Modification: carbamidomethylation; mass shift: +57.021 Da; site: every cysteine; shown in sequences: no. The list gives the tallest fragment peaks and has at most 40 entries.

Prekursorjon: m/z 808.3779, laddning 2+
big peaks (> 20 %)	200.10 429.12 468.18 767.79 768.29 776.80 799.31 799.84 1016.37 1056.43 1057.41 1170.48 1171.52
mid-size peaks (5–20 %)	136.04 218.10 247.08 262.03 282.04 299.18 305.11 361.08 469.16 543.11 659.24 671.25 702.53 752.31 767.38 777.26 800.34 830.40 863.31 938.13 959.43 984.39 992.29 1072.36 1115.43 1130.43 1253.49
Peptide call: QAVM[+15.9949]NPENTFYSAK
Estimated probability: 0.99
Other candidates: none found
Modified residues: oxidation on M4 | Elemental formula: C70H106N18O24S | Theoretical neutral mass: 1614.7348 Da | Precursor mass error: +4.0 ppm | Cleavages seen: 8 of 13 | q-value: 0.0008
Assignments:
mz,ion
136.04,immonium Y
200.10,b2 or y2-H2O
218.10,y2
282.04,b3-NH3
299.18,b3
305.11,y3
429.12,b4-NH3
468.18,y4
543.11,b5-NH3
659.24,y11++
768.29,b7-H2O
799.31,precursor-H2O++
830.40,y7
959.43,y8
984.39,b9-NH3
1056.43,y9
1057.41,y9 13C
1130.43,b10-H2O
1170.48,y10
1171.52,y10 13C

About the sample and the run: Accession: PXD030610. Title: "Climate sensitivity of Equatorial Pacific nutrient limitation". 100–120 l seawater filtered on 3 µm and 0.2 µm filters; SDS/HEPES extraction, magnetic bead (SP3) cleanup, trypsin digestion; C18 nanoLC, 100-min gradient, Orbitrap Fusion DDA with ion-trap MS/MS; label-free spectral counting. Sample conditions: organism: marine plankton community; material: filtered near-surface seawater particles. Digestion of the proteins employed trypsin. Tandem mass spectra were obtained on Orbitrap Fusion. Fragment masses are of low resolution, good to about 0.5 m/z.